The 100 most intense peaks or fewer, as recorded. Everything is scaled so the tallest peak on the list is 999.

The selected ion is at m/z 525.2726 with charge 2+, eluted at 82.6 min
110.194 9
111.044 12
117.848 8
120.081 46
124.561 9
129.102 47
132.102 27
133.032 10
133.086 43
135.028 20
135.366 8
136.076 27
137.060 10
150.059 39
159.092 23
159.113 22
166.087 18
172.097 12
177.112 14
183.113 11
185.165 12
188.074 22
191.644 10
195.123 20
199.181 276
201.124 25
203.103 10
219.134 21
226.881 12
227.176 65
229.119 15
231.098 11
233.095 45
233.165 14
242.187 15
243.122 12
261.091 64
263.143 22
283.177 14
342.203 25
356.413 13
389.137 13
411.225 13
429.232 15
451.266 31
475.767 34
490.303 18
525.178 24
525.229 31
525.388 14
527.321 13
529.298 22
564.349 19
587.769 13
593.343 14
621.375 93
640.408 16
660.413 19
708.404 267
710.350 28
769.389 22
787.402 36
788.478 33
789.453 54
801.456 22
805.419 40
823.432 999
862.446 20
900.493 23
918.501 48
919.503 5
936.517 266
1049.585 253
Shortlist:
1. MEEGLKVLM	90%
Mods: none | Formula: C45H80N10O14S2 | Calculated monoisotopic mass: 1048.5297 Da | Mass error: +0.9 ppm | Backbone bonds with an ion: 6 of 8 | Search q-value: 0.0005 | Protein: Pre-rRNA-processing protein TSR1 homolog (TSR1, Q2NL82) | Position in protein: 337-345 | Species: Homo sapiens
Peak assignments:
150.06: y_1
233.10: a_2
261.09: b_2
263.14: y_2
490.30: y_4
660.41: y_6
769.39: b_7-H2O
787.40: b_7
789.45: y_7
900.49: b_8
918.50: y_8
919.50: y_8+i
Probable co-eluting peptide: ILDSGIYRI, charge 2, m/z 525.30; its peaks: y_1 132.10, b_2 227.18, b_3 342.20, b_4 429.23, y_3 451.27, y_4 564.35, y_5 621.38, y_6 708.40, y_7 823.43, y_8 936.52

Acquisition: Species sampled: Homo sapiens. Recorded for this sample: material: primary tumor tissue (colon); clinical group: colorectal adenocarcinoma; extract: HLA class I peptides (W6/32 immunoprecipitation). Proteolytic digestion was not part of the sample preparation. The spectra were recorded on Orbitrap Ascend.